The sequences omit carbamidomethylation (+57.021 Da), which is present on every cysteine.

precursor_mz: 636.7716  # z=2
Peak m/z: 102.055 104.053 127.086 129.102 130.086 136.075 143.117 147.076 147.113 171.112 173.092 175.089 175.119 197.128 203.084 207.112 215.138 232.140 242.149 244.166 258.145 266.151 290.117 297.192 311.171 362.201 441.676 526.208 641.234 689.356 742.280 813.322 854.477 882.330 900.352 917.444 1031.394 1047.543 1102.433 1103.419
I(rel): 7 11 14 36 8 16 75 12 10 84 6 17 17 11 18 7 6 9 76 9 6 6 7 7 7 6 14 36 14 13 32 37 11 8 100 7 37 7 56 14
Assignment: AVAMSATDGM[Oxidation]M[Oxidation]R - secure
Formula: C48H85N15O19S3 | Monoisotopic mass: 1271.5308 Da | Share of listed intensity explained: 74% | Cleavages seen: 8 of 11 | Observed mass: 1271.529 Da
What each peak is:
- 175.119: y1+
- 526.208: y4+
- 641.234: y5+
- 742.280: y6+
- 813.322: y7+
- 900.352: y8+
- 1031.394: y9+
- 1102.433: y10+
- 171.112: b2+
- 242.149: b3+
- 882.330: y8-H2O+
- 441.676: y8-H2O++
- 143.117: a2+
- 173.092: internal AT
- 175.089: internal AM-CO
- 203.084: internal AM
- 290.117: internal AMS
- 104.053: imm. M

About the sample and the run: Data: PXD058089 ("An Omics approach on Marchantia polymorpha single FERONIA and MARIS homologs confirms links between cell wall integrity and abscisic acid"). The sample was prepared from Marchantia polymorpha. Conditions of this sample: run type: fraction series; material: thallus with rhizoids; pooled conditions: Tak-1, Tak-2, Mpfer-1, Mpmri-1; extract: strong cation exchange fractionation; fraction: SCX fraction 5. Digestion of the proteins employed trypsin. Acquisition details: instrument Q Exactive Plus, fragmentation HCD.